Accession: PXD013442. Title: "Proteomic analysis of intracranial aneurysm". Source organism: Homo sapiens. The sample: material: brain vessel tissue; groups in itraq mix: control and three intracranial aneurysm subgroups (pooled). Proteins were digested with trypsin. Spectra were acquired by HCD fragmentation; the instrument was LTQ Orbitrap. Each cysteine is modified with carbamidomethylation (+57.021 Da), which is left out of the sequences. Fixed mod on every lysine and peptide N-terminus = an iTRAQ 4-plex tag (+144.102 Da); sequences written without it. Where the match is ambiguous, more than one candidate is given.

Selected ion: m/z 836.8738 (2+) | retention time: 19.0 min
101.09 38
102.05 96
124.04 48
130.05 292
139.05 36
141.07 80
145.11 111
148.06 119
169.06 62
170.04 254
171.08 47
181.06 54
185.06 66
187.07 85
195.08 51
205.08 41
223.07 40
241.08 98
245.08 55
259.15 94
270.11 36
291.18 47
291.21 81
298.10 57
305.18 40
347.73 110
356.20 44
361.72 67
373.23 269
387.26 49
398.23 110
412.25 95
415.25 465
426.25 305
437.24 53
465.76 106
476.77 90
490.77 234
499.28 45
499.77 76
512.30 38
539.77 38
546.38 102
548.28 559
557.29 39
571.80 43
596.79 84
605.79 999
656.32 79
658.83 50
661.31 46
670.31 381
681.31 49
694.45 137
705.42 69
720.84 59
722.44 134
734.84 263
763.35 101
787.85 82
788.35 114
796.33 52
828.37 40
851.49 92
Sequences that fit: {"NRPPLEEDDEEGE": "secure, 99%"}
Monoisotopic mass: 1671.7346 Da
Mass error: -0.9 ppm
Share of listed intensity explained: 65%
Backbone bonds with an ion: 11 of 12
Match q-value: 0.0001
Precursor neutral mass: 1671.733 Da
Residues the ladder does not order: P4-L5
Ion assignments:
  102.05 imm. E
  130.05 y1-H2O
  145.11 cleaved tag
  148.06 y1
  187.07 y2-H2O
  205.08 y2
  245.08 internal-ED
  259.15 b1
  387.26 a2
  398.23 b2-NH3
  415.25 b2
  426.25 b6^2
  437.24 internal-PPLE
  490.77 b7^2
  512.30 b3
  539.77 b8-NH3^2
  548.28 b8^2
  596.79 b9-H2O^2
  605.79 b9^2
  661.31 b10-H2O^2
  670.31 b10^2
  681.31 internal-PPLEED
  694.45 a5
  705.42 b5-NH3
  722.44 b5
  734.84 b11^2
  763.35 b12^2
  851.49 b6